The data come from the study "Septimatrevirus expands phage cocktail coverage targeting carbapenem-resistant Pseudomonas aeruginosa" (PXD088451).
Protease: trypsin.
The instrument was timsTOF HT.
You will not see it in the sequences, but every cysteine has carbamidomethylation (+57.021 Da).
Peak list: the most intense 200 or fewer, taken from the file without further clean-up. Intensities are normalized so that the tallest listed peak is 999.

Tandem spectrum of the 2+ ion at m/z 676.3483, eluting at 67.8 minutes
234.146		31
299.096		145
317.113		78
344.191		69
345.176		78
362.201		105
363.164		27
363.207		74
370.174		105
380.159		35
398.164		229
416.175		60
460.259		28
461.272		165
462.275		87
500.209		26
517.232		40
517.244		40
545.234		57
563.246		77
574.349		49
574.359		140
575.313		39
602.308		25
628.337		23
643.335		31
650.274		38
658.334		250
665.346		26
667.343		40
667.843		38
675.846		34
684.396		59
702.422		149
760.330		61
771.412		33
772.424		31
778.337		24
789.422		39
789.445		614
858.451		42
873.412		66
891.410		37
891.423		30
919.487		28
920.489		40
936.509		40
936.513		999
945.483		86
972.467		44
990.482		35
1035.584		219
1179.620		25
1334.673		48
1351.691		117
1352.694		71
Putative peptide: DGGSVFSQLVQSK
Assignment confidence: almost certain
Close rivals: none close
Mods: none
Calculated monoisotopic mass: 1350.6779 Da
Error: +3.0 ppm
Explained intensity: 77%
Cleavages seen: 9 of 12
Protein match: Capsid and scaffold protein (A0A6M4B771)
Protein positions: 332-344
Neutral mass: 1350.682 Da
Specificity: one end was not made by the enzyme
Residues the ladder does not order: D1-G2, G3-S4, S12-K13
Ions assigned: 234.15 -> y2, 362.20 -> y3, 461.27 -> y4, 574.36 -> y5, 702.42 -> y6, 789.45 -> y7, 936.51 -> y8, 1035.58 -> y9, 1179.62 -> y11, 317.11 -> b4, 416.18 -> b5, 563.25 -> b6, 650.27 -> b7, 778.34 -> b8, 891.42 -> b9, 990.48 -> b10, 344.19 -> y3-18, 345.18 -> y3-17, 684.40 -> y6-18, 919.49 -> y8-17, 299.10 -> b4-18, 398.16 -> b5-18, 545.23 -> b6-18, 760.33 -> b8-18, 873.41 -> b9-18, 972.47 -> b10-18, 667.34 -> prec-18^2+, 1351.69 -> prec, 363.16 -> int(FSQ), 462.28 -> y4 M+1, 667.84 -> prec-18^2+ M+1, 1352.69 -> prec M+1